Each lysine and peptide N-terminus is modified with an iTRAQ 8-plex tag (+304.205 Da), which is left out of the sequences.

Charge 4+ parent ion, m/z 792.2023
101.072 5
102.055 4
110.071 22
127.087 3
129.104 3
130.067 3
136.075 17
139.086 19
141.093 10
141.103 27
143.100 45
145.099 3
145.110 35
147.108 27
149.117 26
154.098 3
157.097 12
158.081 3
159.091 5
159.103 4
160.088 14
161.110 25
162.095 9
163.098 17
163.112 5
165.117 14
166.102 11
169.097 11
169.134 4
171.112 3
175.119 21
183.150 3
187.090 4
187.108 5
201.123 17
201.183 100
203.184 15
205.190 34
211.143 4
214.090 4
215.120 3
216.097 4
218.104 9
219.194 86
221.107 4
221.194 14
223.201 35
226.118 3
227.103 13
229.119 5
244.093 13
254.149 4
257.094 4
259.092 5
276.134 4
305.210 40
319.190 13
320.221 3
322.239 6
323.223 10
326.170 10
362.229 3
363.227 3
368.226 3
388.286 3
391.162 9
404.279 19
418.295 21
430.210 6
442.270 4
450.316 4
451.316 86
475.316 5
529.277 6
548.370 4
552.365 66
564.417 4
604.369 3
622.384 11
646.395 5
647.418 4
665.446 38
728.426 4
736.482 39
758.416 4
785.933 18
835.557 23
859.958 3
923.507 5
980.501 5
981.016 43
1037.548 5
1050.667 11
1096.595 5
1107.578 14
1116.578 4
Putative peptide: VKVDNQYDFQDIASVVALTK
ID confidence: 0.99
Also possible: n/a
Mods: only the fixed ones
Mass error: -1.5 ppm
Share of listed intensity explained: 32%
Source protein: Synapsin-1 (A0A3Q1FM25)
Species: Acanthochromis polyacanthus
Neutral mass: 3164.780 Da
Ions assigned:
| m/z | ion |
|---|---|
| 451.316 | y1 |
| 552.365 | y2 |
| 665.446 | y3 |
| 736.482 | y4 |
| 835.557 | y5 |
| 404.279 | b1 |
| 1050.667 | b4 |
| 728.426 | b7++ |
| 785.933 | b8++ |
| 923.507 | b10++ |
| 981.016 | b11++ |
| 1037.548 | b12++ |
| 1116.578 | b14++ |
| 1107.578 | b14-H2O++ |
| 391.162 | internal-DFQ |
| 101.072 | imm. Q |
| 136.075 | imm. Y |
| 305.210 | whole tag |

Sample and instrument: organism=Acanthochromis polyacanthus. The sample: material: whole brain; time: juvenile, 5 weeks old; extract: protein, tryptic peptides, SCX fractionated; mixed channels: control and elevated CO2 (short-term, long-term, inter-generational) for sensitive and tolerant parental phenotypes. The digest was prepared with trypsin. Measurements were performed with Q Exactive HF as the instrument.